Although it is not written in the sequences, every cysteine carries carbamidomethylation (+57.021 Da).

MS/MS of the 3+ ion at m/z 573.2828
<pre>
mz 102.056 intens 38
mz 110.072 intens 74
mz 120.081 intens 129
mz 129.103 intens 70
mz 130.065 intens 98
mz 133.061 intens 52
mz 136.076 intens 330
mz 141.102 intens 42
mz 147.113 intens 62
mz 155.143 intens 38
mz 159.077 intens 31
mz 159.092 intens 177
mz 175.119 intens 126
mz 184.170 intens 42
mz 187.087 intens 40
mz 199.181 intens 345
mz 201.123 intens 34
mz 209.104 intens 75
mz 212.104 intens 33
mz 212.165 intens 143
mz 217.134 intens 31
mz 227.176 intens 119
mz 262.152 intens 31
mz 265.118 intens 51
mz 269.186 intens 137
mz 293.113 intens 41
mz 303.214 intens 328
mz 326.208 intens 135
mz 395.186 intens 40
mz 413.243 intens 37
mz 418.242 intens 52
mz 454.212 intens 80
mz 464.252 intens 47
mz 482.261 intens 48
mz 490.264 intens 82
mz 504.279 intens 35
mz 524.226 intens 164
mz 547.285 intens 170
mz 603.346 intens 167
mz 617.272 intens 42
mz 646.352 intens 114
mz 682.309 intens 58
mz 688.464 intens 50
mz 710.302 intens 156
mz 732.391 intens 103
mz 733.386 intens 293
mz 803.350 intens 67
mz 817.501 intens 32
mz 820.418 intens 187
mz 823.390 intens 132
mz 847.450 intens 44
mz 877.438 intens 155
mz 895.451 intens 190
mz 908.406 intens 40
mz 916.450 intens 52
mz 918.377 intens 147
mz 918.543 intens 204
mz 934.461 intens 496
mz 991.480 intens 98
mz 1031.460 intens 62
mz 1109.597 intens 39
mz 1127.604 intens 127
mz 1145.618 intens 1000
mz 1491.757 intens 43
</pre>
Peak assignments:
* 147.113 = y1 +K
* 490.264 = y4 +NQT
* 603.346 = y5 +L
* 732.391 = y6 +E
* 895.451 = y7 +Y
* 209.104 = b2 +HA
* 395.186 = b3 +W
* 524.226 = b4 +E
* 710.302 = b5 +W
* 823.390 = b6 +L
* 129.103 = y1-H2O
* 877.438 = y7-H2O
* 682.309 = a5
* 102.056 = E immonium
* 110.072 = H immonium
* 136.076 = Y immonium
* 159.092 = W immonium
Putative IDs: {"HAWEWLYELNQTK": "99%"}
PTMs: none; Elemental formula: C81H112N20O22; Calculated monoisotopic mass: 1716.8260 Da; Error: +0.3 ppm; Matched intensity: 27%; Cleavages seen: 9 of 12; Organism: Trypanosoma brucei; Measured neutral mass: 1716.827 Da; Order not shown by the fragments: H1-A2, N10-T12

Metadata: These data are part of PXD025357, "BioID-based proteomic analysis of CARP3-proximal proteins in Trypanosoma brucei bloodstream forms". Source species: Trypanosoma brucei. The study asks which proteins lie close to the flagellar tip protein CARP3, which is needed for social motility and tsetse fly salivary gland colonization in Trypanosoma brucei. The sample: material: cells; time: bloodstream form. The enzyme used for digestion was trypsin. Measured on Q Exactive. These are deconvoluted peaks, so an ion of higher charge, the precursor included, can appear at its 1+ m/z.